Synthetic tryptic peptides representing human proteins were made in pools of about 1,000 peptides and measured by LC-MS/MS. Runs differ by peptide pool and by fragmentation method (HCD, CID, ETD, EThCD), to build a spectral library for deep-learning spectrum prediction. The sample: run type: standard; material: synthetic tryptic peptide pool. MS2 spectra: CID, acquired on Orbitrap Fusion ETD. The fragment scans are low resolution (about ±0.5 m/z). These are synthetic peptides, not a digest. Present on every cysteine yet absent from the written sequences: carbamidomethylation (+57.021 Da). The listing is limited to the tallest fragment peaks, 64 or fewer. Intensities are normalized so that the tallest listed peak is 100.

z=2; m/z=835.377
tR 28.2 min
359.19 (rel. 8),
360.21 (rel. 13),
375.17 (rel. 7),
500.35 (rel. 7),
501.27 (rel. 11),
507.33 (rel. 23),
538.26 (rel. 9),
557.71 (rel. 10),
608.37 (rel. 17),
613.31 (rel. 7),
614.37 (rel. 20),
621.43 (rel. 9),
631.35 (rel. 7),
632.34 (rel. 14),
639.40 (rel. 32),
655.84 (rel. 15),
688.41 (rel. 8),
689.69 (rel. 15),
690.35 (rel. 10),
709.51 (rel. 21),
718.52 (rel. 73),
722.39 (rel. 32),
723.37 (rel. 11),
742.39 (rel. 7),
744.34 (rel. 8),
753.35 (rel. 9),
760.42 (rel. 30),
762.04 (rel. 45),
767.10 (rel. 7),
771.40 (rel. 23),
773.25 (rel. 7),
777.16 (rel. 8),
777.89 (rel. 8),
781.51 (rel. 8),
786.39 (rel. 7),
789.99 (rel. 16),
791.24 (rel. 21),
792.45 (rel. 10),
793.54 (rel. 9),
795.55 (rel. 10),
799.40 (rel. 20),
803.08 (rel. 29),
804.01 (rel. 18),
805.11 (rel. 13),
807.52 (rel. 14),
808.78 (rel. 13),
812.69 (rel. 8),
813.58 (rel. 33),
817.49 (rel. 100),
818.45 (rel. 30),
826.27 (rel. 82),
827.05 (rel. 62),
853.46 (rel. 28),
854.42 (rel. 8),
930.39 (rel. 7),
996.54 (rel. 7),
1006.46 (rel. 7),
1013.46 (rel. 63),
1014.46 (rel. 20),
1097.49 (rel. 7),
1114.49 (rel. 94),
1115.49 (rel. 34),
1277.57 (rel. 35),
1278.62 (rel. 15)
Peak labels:
1114.49	y9+
826.27	p-H2O++
718.52	y12++
1013.46	y8+
762.04	y13++
1277.57	y10+
1115.49	y9+ isotope
639.40	y10++
722.39	y6+
853.46	y7+
507.33	y4+
709.51	y12-H2O++
1014.46	y8+ isotope
799.40	b7-H2O+
608.37	y5+
1278.62	y10+ isotope
360.21	y3+
723.37	y6+ isotope
557.71	y9++
538.26	b5-H2O+
854.42	y7+ isotope
930.39	b8-H2O+
996.54	y8-NH3+
375.17	b4-H2O+
1097.49	y9-NH3+
Proposed sequence: FSGTYTCMNTFKGR
Chance of being right: 0.99
Modifications: only the fixed ones; Bonds covered: 10 of 13; Measured neutral mass: 1668.739 Da